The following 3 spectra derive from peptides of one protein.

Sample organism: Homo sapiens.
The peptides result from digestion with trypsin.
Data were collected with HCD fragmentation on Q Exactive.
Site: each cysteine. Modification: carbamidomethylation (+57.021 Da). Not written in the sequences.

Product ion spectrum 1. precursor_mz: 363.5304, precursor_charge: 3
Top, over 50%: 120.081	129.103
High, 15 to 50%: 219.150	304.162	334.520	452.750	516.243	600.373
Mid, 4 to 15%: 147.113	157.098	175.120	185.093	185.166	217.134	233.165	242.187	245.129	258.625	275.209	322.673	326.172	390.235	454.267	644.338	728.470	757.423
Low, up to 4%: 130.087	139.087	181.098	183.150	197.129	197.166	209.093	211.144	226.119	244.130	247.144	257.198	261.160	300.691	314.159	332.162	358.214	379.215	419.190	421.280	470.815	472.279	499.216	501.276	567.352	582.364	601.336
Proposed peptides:
- SPFLKPDER (confident, 99%)
What each peak is: 120.081: imm F | 157.098: a2 | 175.120: y1 | 185.093: b2 | 217.134: int PF-CO | 233.165: int FL-CO | 242.187: int LK | 245.129: int PF | 258.625: y4++ | 261.160: int FL | 304.162: y2 | 314.159: y5-NH3++ | 322.673: y5++ | 332.162: b3 | 334.520: y8+++ | 358.214: int PFL | 379.215: y6++ | 419.190: y3 | 452.750: y7++ | 454.267: int LKPD | 499.216: y4-NH3 | 501.276: y8++ | 516.243: y4 | 644.338: y5 | 757.423: y6

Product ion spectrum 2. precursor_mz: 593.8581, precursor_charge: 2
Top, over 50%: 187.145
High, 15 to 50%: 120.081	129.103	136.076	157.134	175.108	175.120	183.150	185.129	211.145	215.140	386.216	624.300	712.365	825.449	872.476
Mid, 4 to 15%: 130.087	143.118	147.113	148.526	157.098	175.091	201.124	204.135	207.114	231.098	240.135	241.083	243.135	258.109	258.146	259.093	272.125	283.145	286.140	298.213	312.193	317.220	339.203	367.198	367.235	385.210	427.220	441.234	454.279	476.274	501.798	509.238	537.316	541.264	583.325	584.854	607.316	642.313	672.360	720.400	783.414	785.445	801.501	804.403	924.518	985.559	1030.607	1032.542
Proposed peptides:
- LALSLFRPGGR (confident, 99%)
What each peak is: 120.081: imm F | 157.134: a2 | 175.120: y1 | 185.129: b2 | 298.213: b3 | 367.235: b4-H2O | 386.216: y4 | 501.798: y9++ | 537.316: y10++ | 584.854: parent-H2O++ | 672.360: y6-NH3 | 785.445: y7-NH3 | 801.501: b7 | 872.476: y8-NH3 | 985.559: y9-NH3

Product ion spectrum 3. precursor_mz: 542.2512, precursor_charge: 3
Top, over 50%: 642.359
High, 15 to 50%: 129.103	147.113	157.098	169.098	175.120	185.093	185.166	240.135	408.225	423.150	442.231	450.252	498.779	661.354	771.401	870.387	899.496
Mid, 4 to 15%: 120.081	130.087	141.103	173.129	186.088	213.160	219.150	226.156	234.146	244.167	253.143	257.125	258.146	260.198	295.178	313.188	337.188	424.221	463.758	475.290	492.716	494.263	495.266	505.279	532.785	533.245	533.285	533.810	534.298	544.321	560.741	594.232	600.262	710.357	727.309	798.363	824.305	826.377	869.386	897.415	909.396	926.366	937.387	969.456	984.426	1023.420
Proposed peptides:
- APAPAPPPSGSTSCGDR (confident, 99%)
What each peak is: 141.103: a2 | 169.098: b2 | 175.120: y1 | 240.135: b3 | 337.188: b4 | 408.225: b5 | 505.279: b6 | 560.741: y11++ | 594.232: y5 | 600.262: y12-H2O++ | 926.366: y9 | 1023.420: y10

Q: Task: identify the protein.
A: Splicing factor, arginine/serine-rich 19 (SCAF1, Q9H7N4).

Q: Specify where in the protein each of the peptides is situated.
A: LALSLFRPGGR (405-415), APAPAPPPSGSTSCGDR (662-678), SPFLKPDER (874-882).

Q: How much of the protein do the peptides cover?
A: Residue count: 37 covered of 1312 total (3%).